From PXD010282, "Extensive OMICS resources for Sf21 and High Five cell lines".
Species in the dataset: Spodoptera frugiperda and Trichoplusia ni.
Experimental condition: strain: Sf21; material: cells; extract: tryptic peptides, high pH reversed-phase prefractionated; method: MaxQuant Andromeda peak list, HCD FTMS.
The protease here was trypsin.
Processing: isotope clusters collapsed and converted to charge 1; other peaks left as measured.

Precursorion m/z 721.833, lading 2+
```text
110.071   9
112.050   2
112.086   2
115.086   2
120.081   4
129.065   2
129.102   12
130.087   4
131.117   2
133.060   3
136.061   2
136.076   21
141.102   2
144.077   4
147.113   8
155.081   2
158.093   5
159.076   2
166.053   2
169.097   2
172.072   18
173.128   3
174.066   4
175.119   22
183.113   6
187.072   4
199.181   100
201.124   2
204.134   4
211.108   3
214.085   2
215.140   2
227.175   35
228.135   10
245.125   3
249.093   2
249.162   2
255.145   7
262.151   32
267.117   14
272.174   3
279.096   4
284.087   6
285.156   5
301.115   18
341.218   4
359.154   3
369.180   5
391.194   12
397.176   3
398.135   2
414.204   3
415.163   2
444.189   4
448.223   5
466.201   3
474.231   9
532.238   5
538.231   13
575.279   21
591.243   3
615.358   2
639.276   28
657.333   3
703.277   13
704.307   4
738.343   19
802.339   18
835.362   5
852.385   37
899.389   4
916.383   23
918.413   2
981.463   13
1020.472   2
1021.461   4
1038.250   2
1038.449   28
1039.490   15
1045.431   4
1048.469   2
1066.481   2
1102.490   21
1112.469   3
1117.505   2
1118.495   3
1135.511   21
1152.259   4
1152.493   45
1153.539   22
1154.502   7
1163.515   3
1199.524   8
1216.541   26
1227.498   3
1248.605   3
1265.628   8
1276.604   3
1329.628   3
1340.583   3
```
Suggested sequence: ILNGENYTM[Oxidation]ESR (high)
Mods: oxidation on M9
Elemental formula: C59H95N17O23S
Calculated monoisotopic mass: 1441.6507 Da
Share of listed intensity explained: 55%
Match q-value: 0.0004
Neutral mass: 1441.651 Da
Order not shown by the fragments: none
Interpreted peaks: 175.12 [y1], 262.15 [y2], 391.19 [y3], 538.23 [y4], 639.28 [y5], 802.34 [y6], 916.38 [y7], 1045.43 [y8], 227.18 [b2], 341.22 [b3], 158.09 [y1-NH3], 245.13 [y2-NH3], 474.23 [y4-CH4SO], 575.28 [y5-CH4SO], 738.34 [y6-CH4SO], 852.39 [y7-CH4SO], 1038.45 [y9-CH4SO], 1152.49 [y10-CH4SO], 1163.52 [b10-H2O], 199.18 [a2], 285.16 [internal-LNG], 301.12 [internal-NGE], 112.09 [imm. R-NH3], 136.08 [imm. Y]